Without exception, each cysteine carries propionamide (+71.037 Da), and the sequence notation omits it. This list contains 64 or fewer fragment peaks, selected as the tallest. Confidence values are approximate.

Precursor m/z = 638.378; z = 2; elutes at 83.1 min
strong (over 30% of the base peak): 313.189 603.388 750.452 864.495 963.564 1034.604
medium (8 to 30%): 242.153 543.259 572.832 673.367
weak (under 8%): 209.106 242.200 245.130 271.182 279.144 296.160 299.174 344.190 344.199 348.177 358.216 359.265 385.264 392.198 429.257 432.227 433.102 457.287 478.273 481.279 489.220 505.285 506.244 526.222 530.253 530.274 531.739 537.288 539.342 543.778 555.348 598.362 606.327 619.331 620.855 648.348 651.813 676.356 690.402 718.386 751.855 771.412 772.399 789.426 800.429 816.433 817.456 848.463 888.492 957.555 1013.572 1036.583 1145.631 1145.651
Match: LQAVNFPFLVK
Match confidence: near certain
Formula: C63H98N14O14; Explained intensity: 61%; Cleavages seen: 6 of 10; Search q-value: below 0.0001; Protein match: cAMP-dependent protein kinase catalytic subunit alpha (PRKACA, P17612); Position in protein: 96-106; Observed mass: 1274.741 Da; Termini: one end was not made by the enzyme; Order not shown by the fragments: L1-Q2, P7-F8, L9-K11
Peak annotations: 242.153 -> b2; 245.130 -> int FP; 296.160 -> b3-NH3; 313.189 -> b3; 359.265 -> y3; 392.198 -> int FPF; 432.227 -> int AVNF; 505.285 -> int FPFL; 506.244 -> int NFPF; 603.388 -> y5; 673.367 -> b6; 750.452 -> y6; 864.495 -> y7; 963.564 -> y8; 1034.604 -> y9; 1145.631 -> y10-NH3

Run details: Source species: Homo sapiens. Conditions of this sample: material: cerebral cortex; clinical group: chronic traumatic encephalopathy; extract: sarkosyl-insoluble fraction. Proteins were proteolysed with trypsin. Mass spectrometer used: timsTOF Pro.